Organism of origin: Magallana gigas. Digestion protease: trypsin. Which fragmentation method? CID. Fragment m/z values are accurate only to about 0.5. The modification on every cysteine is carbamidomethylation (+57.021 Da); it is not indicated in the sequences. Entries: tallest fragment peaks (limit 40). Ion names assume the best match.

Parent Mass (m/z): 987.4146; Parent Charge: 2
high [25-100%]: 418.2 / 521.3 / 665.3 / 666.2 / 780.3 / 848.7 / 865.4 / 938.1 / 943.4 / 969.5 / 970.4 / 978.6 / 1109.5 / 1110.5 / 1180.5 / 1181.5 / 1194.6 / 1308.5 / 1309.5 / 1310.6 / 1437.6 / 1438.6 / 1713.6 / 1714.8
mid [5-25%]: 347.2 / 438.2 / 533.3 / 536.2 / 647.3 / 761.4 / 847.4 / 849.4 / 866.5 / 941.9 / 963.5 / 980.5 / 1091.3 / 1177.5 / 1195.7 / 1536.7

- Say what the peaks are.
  {"b(3)": 438.2, "y(4)": 536.2, "y(5)-H2O": 647.3, "y(5)": 665.3, "b(5)": 666.2, "y(6)": 780.3, "b(7)-H2O": 847.4, "y(14)²⁺": 848.7, "b(7)": 865.4, "b(7)+i": 866.5, "prec-H2O²⁺": 978.6, "y(8)": 980.5, "y(9)-H2O": 1091.3, "y(9)": 1109.5, "y(9)+i": 1110.5, "b(10)-NH3": 1177.5, "y(10)": 1180.5, "y(10)+i": 1181.5, "b(10)": 1194.6, "b(10)+i": 1195.7, "y(11)": 1308.5, "b(11)": 1309.5, "b(11)+i": 1310.6, "y(12)": 1437.6, "y(13)": 1536.7, "b(14)": 1713.6, "b(14)+i": 1714.8}

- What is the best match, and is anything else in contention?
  {"YNCVEKAESIDECDNK": 0.99}

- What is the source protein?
  Uncharacterized protein (A0A8W8M9W7), residues 111 to 126 (other genes whose proteins hold it: 1).

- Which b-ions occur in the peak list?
  b3, b5, b7, b10, b11 and b14.

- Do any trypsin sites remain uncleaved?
  Missed cleavage count: 1; located after K6.

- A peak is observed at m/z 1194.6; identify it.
  The signal at m/z 1194.6 is annotated b(10): the first 10 residues (YNCVEKAESI), charge 1+.